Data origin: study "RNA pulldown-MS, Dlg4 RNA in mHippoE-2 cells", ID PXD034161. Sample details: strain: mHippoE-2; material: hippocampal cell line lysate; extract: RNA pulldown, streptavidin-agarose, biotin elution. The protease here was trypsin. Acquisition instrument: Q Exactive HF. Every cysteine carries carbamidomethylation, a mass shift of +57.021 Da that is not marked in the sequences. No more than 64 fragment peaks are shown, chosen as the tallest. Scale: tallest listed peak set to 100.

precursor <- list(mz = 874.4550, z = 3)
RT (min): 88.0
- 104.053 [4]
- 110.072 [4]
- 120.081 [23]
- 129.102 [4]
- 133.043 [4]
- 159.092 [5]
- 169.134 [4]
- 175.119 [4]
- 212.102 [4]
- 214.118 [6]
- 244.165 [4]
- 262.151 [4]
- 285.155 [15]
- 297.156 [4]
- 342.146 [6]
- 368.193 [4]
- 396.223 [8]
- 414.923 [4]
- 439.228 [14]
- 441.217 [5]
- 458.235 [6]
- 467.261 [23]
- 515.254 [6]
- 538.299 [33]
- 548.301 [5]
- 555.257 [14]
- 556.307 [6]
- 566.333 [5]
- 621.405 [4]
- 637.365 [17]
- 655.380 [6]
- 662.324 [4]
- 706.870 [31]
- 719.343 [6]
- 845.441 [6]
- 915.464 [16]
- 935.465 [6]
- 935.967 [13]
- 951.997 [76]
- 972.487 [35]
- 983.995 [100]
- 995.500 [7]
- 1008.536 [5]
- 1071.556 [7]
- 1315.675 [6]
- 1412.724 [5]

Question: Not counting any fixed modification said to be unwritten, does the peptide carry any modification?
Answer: Yes. On the peptide: oxidation on M11.

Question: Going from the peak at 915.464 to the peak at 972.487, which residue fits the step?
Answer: The peaks are 57.023 apart, matching glycine (G) with residue mass 57.021.

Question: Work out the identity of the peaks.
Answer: [(104.053, "immonium M"), (120.081, "immonium F"), (175.119, "y1"), (212.102, "int(GGP)"), (214.118, "b3"), (285.155, "b4"), (342.146, "int(PPM[Oxidation])"), (439.228, "b6-H2O"), (441.217, "int(VPPM[Oxidation])"), (458.235, "y4"), (515.254, "y5"), (538.299, "b7-H2O"), (555.257, "int(PPM[Oxidation]VGG)"), (556.307, "b7"), (637.365, "b8-H2O"), (655.380, "b8"), (662.324, "y6"), (706.870, "y14(2+)"), (719.343, "y7"), (915.464, "y9"), (935.465, "y19(2+)"), (935.967, "y19(2+) iso1"), (951.997, "y20-CH4SO(2+)"), (972.487, "y10"), (983.995, "y20(2+)"), (1071.556, "y11"), (1315.675, "y13"), (1412.724, "y14")]

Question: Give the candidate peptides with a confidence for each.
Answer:
- AAAAATVVPPM[Oxidation]VGGPPFVGPVGFGPADR - firm

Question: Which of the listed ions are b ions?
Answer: b3, b4, b7 and b8.

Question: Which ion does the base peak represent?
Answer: m/z 983.995 is y20(2+): the last 20 residues (PPMVGGPPFVGPVGFGPADR), charge 2+.